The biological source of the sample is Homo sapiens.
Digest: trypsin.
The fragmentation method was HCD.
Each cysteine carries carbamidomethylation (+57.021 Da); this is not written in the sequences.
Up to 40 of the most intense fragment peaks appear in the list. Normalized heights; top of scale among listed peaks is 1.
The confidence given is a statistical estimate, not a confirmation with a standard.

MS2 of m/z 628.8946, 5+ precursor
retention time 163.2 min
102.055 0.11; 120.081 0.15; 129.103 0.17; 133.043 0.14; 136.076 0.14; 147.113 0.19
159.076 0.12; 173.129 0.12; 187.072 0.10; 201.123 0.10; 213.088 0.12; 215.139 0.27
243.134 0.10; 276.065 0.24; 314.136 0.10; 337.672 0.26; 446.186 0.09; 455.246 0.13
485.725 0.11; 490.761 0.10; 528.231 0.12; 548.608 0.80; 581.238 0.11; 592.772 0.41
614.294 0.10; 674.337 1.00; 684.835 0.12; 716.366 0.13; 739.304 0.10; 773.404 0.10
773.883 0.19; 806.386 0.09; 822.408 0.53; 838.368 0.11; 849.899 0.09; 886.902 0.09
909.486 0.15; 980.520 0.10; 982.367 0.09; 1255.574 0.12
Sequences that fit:
1. CDPDAARAIVDALPPPCESACTVPTDVDK (0.90)
Modified residues: only the fixed ones | Elemental formula: C130H210N36O48S3 | Monoisotopic mass: 3139.4260 Da | Error: +3.4 ppm | Intensity explained: 47% | Cleavages seen: 9 of 28 | Protein match: Inorganic pyrophosphatase (PPA1, Q15181) | Position in protein: 254-282 | Neutral mass: 3139.437 Da | Order not shown by the fragments: C1-D2, P3-I9, V10-D11, P15-T22, P24-D28
Fragment annotation:
mz,ion
147.11,y1
674.34,y6
337.67,y6²⁺
773.40,y7
838.37,y15²⁺
886.90,y16²⁺
276.07,b2
485.73,b9²⁺
592.77,b11²⁺
1255.57,b12
684.84,b13²⁺
129.10,y1-H2O
133.04,a1
314.14,internal PTD
528.23,internal PTDVD
581.24,internal PPPCE
102.06,E immonium